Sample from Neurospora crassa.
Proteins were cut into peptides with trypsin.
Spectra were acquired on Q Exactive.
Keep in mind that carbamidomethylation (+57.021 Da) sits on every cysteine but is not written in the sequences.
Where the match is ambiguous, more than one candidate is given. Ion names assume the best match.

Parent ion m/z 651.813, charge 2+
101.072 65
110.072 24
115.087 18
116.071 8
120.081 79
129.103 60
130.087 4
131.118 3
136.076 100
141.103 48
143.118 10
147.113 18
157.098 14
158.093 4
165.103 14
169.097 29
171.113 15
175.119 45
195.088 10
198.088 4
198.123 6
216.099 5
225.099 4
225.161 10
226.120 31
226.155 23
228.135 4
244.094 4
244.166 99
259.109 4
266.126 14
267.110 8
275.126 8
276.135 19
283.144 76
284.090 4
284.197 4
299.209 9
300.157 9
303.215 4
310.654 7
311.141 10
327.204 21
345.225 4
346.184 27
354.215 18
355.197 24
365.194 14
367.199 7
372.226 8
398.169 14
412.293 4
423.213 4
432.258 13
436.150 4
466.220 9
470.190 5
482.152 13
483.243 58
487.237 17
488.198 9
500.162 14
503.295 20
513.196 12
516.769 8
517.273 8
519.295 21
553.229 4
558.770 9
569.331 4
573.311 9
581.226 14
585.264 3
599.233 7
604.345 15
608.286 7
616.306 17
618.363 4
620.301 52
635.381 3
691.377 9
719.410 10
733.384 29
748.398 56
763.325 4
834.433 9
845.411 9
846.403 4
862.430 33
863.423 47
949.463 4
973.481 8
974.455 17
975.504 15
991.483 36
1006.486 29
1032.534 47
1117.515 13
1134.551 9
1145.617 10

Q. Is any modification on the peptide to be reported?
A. Negative.

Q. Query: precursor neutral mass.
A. Result 1301.611 Da; calc: (m/z − 1.00728) × 2.

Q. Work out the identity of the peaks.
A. 101.07 (imm. Q); 120.08 (imm. F); 129.10 (y1-H2O); 130.09 (y1-NH3); 141.10 (a2); 147.11 (y1); 169.10 (b2); 226.16 (y2-H2O); 244.17 (y2); 354.22 (y3-H2O); 355.20 (y3-NH3); 372.23 (y3); 398.17 (int. PQGD); 513.20 (int. PQGDD); 519.30 (y4); 558.77 (y10-H2O++); 616.31 (y11++); 618.36 (y5); 719.41 (y6); 834.43 (y7); 949.46 (y8); 1006.49 (y9); 1117.52 (y10-NH3); 1134.55 (y10)

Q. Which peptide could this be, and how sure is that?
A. APQGDDTVFQPK
Chance of being right: 0.90

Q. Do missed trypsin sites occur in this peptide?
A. Zero missed sites.

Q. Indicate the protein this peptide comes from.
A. NADH-ubiquinone oxidoreductase 21.3 kDa subunit (B13D24.010, P25710), residues 2 to 13.

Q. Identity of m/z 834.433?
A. The peak at m/z 834.433 is the ion y7, which here means the last 7 residues (DTVFQPK), charge 1+.

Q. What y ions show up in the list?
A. y1, y2, y3, y4, y5, y6, y7, y8, y9, y10 and y11.